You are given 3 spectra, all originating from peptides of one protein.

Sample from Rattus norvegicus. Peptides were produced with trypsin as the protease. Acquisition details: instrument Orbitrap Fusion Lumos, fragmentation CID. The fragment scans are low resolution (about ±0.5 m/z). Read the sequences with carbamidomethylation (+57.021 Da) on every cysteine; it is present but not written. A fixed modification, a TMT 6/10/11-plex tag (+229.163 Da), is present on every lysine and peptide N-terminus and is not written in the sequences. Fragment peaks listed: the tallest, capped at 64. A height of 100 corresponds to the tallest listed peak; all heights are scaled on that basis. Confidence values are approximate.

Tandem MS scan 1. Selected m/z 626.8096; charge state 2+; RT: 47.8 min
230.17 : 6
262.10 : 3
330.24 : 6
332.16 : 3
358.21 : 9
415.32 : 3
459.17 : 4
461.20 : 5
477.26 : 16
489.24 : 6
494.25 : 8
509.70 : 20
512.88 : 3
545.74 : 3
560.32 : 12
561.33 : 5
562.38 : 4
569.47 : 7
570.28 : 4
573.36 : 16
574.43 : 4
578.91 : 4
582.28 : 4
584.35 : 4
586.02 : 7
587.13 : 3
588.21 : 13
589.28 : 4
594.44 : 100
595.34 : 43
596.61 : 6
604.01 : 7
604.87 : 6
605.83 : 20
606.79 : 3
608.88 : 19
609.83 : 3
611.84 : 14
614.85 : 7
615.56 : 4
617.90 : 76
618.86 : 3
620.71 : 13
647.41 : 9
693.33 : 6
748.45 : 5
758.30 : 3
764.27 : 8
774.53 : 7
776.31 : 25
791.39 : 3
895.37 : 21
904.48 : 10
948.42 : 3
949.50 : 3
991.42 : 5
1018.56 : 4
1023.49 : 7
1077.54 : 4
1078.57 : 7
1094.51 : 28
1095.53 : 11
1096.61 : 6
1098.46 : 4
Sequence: QMASEQSSR
Probability: 0.99
Annotation: p-H2O++ 617.90, b5+ 776.31, y8+ 895.37, y4+ 477.26, y5-H2O+ 588.21, b3+ 560.32, b6+ 904.48, b4+ 647.41, b1+ 358.21, y7+ 764.27, b8+ 1078.57, y6+ 693.33, b2+ 489.24, a1+ 330.24, b3+ isotope 561.33, b7+ 991.42, a2+ 461.20, y4-H2O+ 459.17, y2+ 262.10, b5-H2O+ 758.30, y3-NH3+ 332.16

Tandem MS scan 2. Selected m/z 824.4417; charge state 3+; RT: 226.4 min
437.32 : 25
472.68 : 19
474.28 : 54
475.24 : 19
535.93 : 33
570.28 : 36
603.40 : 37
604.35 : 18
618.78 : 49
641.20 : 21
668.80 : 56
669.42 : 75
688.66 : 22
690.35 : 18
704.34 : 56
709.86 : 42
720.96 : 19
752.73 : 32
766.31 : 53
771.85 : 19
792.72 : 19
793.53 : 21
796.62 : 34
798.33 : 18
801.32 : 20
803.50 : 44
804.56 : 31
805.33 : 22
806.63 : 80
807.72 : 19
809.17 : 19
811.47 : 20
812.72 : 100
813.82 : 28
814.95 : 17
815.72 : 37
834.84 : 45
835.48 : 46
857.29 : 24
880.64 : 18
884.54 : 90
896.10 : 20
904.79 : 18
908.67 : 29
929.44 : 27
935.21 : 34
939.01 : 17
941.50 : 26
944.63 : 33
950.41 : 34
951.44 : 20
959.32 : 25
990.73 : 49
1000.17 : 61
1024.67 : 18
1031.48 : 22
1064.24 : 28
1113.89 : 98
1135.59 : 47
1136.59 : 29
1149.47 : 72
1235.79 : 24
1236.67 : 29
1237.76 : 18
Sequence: QLVVFGASGFTGQFVTEEVAR
Probability: 0.99
Annotation: b19++ 1113.89, b15++ 884.54, b4+ 669.42, b20++ 1149.47, b11++ 668.80, y6+ 704.34, y4+ 474.28, y11++ or b10++ 618.78, b17-H2O++ 990.73, y10+ 1135.59, b14++ 834.84, y7+ 803.50, y5+ 603.40, b3+ 570.28, b16++ 935.21, y8+ 950.41, b7+ 944.63, y10+ isotope 1136.59, y11+ 1236.67, b18++ 1064.24, b10+ 1235.79, b8+ 1031.48, y4+ isotope 475.24, y13++ 720.96, y5+ isotope 604.35, y11+ isotope 1237.76

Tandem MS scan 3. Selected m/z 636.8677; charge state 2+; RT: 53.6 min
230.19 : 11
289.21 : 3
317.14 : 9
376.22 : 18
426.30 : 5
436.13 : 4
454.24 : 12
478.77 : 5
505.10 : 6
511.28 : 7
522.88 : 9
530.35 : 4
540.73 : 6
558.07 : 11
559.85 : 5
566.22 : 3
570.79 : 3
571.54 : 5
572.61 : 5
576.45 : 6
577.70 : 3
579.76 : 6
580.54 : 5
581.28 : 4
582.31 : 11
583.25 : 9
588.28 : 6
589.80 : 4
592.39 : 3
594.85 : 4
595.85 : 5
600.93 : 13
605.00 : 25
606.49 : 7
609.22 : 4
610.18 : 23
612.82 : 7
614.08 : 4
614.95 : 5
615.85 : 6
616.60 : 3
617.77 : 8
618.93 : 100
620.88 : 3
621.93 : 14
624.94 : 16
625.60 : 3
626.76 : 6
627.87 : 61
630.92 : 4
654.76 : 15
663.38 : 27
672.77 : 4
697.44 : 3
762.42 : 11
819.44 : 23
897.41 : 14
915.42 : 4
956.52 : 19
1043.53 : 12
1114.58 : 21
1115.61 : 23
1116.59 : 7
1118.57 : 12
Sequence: SHGVSAEK
Probability: 0.99
Annotation: p-H2O++ 627.87, y4+ 663.38, y6+ 819.44, b4+ 610.18, y7+ 956.52, y1+ 376.22, b7+ 897.41, b2+ 454.24, a4+ 582.31, y5+ 762.42, b1+ 317.14, b3+ 511.28, y3+ 576.45, y7++ 478.77, a2+ 426.30, b2-H2O+ 436.13, a1+ 289.21, b5+ 697.44, b4-H2O+ 592.39

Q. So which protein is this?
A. Saccharopine dehydrogenase-like oxidoreductase (Sccpdh, Q6AY30).

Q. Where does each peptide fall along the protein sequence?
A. QLVVFGASGFTGQFVTEEVAR (9-29), QMASEQSSR (31-39), SHGVSAEK (346-353).

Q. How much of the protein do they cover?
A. 38 of 429 residues covered (9%).